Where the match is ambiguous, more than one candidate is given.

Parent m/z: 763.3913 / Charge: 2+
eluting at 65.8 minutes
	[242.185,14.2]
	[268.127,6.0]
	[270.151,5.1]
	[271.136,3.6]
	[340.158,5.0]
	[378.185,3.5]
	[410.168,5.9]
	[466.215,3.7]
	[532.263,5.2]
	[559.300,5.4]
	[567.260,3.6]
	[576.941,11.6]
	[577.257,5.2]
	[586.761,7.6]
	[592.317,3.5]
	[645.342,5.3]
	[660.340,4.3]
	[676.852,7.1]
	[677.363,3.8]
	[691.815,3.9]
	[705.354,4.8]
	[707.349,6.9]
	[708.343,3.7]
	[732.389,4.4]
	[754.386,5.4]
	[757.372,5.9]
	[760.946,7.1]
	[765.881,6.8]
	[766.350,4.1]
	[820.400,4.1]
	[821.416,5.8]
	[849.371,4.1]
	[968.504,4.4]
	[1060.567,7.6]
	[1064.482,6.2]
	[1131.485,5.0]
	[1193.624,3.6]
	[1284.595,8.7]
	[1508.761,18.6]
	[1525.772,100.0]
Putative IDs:
  LKNDSFLLEMGMK: 90%
Mods: none
Monoisotopic mass: 1524.7680 Da
Mass error: +0.0 ppm
Share of listed intensity explained: 51%
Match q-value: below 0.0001
Protein: DUF4403 family protein (SAMN05444388_101247, A0A1M5G568)
Protein's organism: Flavobacterium johnsoniae
Precursor neutral mass: 1524.768 Da
Stretches of unproven order: L1-K2, N3-S5, L8-E9, M10-K13
Identified fragments:
	[242.185,14.2] b2
	[268.127,6.0] none
	[270.151,5.1] none
	[271.136,3.6] none
	[340.158,5.0] none
	[378.185,3.5] none
	[410.168,5.9] none
	[466.215,3.7] y4
	[532.263,5.2] none
	[559.300,5.4] none
	[567.260,3.6] none
	[576.941,11.6] none
	[577.257,5.2] y5-H2O
	[586.761,7.6] none
	[592.317,3.5] none
	[645.342,5.3] none
	[660.340,4.3] none
	[676.852,7.1] none
	[677.363,3.8] a6
	[691.815,3.9] none
	[705.354,4.8] b6
	[707.349,6.9] none
	[708.343,3.7] y6
	[732.389,4.4] none
	[754.386,5.4] parent-H2O²⁺
	[757.372,5.9] none
	[760.946,7.1] none
	[765.881,6.8] none
	[766.350,4.1] none
	[820.400,4.1] none
	[821.416,5.8] y7
	[849.371,4.1] none
	[968.504,4.4] y8
	[1060.567,7.6] b9
	[1064.482,6.2] none
	[1131.485,5.0] none
	[1193.624,3.6] none
	[1284.595,8.7] y11
	[1508.761,18.6] none
	[1525.772,100.0] parent

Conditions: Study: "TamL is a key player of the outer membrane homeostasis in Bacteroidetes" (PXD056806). This one is from Flavobacterium johnsoniae. Sample conditions: medium: CYE medium. Proteins were digested with trypsin. Mass spectrometer: timsTOF Pro.